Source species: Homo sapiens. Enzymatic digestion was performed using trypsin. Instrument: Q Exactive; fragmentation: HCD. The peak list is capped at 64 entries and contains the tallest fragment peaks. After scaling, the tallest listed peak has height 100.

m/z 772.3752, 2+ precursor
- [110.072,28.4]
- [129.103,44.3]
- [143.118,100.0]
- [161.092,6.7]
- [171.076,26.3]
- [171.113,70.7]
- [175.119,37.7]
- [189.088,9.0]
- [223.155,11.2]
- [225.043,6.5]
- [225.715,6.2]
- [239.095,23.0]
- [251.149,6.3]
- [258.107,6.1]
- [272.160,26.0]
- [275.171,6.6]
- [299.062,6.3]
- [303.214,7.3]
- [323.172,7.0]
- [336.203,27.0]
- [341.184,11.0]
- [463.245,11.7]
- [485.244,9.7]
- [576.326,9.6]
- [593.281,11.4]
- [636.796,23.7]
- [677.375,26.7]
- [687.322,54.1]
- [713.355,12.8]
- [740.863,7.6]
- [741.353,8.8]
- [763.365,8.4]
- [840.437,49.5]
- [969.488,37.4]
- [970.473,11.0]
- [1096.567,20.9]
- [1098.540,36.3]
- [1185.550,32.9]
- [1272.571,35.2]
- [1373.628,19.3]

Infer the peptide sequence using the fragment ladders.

The precursor at m/z 772.3752, charge 2+, has a neutral mass of 1542.736 Da.

y ladder, read from the C-terminal end, beginning with water plus a proton (19.018):
y1 175.119: +156.101 = R
y2 303.214: +128.095 = K
y3 463.245: +160.031 = C(+57.02)
y4 576.326: +113.081 = L/I
y5 677.375: +101.049 = T
y6 840.437: +163.062 = Y
y7 969.488: +129.051 = E
y9 1185.550: +216.062 = a gap, perhaps D + T, or E + S
y11 1373.628: +188.078 = a gap, perhaps G + M, or S + T
Last y -> MH+ (whole peptide): 170.12 = a gap, perhaps A + V, or G + L/I

With a proton (1.007) as the starting point, the b ladder from the N-terminus reads:
b2 171.113: +170.106 = a gap, perhaps A + V, or G + L/I
b3 272.160: +101.047 = T

The complement of y 1185.550 lies 87.04 from b 272.160: S

That gives [170.106 Da]TS[216.062 Da]EYTLC[Carbamidomethyl]KR; these steps do not settle the rest. Leu and Ile weigh the same, so both are written L.

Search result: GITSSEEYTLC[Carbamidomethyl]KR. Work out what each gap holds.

170.106 = GI (calculated 170.106)
216.062 = SE (calculated 216.075)
Whole peptide: calculated 1542.735 Da, measured 1542.736.

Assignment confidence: 99%
Fragment ions:
ion	m/z
a2+	143.118
internal TS-CO	161.092
internal TS-H2O	171.076
b2+	171.113
y1+	175.119
internal TS	189.088
b3+	272.160
y2+	303.214
b4-H2O+	341.184
y3+	463.245
y7++	485.244
y4+	576.326
y9++	593.281
y10++	636.796
y5+	677.375
y11++	687.322
precursor-H2O++	763.365
y6+	840.437
y7+	969.488
y9+	1185.550
y11+	1373.628